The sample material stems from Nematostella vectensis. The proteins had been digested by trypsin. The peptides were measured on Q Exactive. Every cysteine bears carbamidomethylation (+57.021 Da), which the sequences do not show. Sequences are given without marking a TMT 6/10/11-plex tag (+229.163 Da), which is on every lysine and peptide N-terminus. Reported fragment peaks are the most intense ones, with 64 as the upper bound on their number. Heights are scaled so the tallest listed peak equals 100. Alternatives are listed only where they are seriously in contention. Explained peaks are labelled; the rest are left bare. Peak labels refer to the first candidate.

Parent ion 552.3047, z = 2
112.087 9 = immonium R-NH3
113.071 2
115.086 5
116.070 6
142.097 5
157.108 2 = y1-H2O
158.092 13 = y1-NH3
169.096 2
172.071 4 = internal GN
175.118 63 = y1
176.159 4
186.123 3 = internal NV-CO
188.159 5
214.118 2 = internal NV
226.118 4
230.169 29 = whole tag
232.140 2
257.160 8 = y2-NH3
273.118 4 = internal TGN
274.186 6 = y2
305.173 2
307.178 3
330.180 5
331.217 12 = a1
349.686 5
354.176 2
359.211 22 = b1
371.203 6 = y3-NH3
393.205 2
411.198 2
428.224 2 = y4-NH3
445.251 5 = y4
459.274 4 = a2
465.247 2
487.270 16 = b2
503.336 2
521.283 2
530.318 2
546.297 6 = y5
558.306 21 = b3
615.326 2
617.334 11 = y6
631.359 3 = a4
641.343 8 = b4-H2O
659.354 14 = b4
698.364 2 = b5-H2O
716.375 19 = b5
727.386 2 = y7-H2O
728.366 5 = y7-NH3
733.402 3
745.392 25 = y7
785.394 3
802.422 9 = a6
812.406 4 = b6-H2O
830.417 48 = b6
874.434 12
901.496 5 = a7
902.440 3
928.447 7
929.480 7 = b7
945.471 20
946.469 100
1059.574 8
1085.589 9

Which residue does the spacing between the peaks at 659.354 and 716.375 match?
For a gap of 57.021, the match is glycine (G), with residue mass 57.021.

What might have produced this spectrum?
EQATGNVR (99%)

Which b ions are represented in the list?
b1, b2, b3, b4, b5, b6 and b7.

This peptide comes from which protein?
Tr-type G domain-containing protein (NEMVEDRAFT_v1g162182, A7RSB9), residues 252 to 259.

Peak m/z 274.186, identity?
The signal at m/z 274.186 is annotated y2: the last 2 residues (VR), charge 1+.